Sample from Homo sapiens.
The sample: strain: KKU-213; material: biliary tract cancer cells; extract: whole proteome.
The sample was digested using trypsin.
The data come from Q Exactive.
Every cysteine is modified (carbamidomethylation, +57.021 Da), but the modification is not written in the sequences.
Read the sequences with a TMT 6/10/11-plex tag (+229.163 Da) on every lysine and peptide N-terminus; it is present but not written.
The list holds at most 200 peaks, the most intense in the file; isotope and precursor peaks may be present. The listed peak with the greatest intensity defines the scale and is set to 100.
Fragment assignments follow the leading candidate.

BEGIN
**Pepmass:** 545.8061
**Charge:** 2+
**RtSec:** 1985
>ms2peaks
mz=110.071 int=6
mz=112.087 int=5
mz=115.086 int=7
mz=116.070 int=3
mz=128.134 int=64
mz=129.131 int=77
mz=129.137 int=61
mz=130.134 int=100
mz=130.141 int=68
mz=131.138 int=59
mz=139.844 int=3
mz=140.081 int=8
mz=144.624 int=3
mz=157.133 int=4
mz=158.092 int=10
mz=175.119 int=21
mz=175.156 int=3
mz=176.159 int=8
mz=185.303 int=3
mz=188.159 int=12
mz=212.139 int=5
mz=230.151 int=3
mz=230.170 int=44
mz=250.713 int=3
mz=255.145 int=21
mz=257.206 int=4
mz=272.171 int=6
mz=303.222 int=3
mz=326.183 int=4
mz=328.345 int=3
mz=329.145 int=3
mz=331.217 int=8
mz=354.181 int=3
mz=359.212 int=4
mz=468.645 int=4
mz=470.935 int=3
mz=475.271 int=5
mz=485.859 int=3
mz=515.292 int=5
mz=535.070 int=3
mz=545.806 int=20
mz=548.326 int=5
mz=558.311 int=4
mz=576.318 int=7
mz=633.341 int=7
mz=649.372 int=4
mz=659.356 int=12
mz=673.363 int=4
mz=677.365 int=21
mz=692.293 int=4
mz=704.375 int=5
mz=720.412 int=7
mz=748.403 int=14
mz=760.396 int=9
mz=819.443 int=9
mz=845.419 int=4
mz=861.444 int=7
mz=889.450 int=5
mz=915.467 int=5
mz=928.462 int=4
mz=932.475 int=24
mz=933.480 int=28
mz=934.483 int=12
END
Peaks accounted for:
| m/z | ion |
|---|---|
| 175.119 | y1 +R |
| 272.171 | y2 +P |
| 515.292 | y5 +TAA |
| 673.363 | y7 +GT |
| 760.396 | y8 +S |
| 331.217 | b1 +T |
| 475.271 | b3 +SG |
| 576.318 | b4 +T |
| 677.365 | b5 +T |
| 748.403 | b6 +A |
| 819.443 | b7 +A |
| 158.092 | y1-NH3 |
| 255.145 | y2-NH3 |
| 326.183 | y3-NH3 |
| 558.311 | b4-H2O |
| 659.356 | b5-H2O |
| 303.222 | a1 |
| 548.326 | a4 |
| 649.372 | a5 |
| 720.412 | a6 |
| 545.806 | p++ |
| 112.087 | imm. R-NH3 |
| 230.170 | tag ion |
| 128.134 | reporter ion |
| 129.131 | reporter ion |
| 129.137 | reporter ion |
| 130.134 | reporter ion |
| 130.141 | reporter ion |
| 131.138 | reporter ion |
ID: TSGTTAAPR (secure, 99%)
Mods: only the fixed ones | Mass error: -0.4 ppm | Intensity explained: 77% | Cleavages seen: 8 of 8 | Protein: ETS-related transcription factor Elf-4 (ELF4, Q99607) | Position in protein: 527-535 | Neutral mass: 1089.598 Da | Residues the ladder does not order: none